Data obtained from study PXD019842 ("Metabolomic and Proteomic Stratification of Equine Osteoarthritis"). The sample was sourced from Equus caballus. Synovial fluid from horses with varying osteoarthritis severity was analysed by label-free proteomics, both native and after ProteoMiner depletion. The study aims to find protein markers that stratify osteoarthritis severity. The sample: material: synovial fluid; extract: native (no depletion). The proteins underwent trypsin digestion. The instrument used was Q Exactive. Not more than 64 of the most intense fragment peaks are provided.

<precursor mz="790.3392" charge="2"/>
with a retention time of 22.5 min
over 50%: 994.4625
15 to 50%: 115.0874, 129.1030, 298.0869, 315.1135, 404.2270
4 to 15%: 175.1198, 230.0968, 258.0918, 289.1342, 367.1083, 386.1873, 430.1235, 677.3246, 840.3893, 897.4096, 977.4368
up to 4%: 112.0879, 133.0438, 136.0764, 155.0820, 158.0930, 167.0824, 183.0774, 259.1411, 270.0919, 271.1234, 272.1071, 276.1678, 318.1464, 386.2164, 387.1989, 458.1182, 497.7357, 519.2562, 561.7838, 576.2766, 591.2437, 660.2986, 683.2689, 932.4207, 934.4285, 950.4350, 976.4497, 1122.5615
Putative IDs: not identified
Neutral mass: 1578.664 Da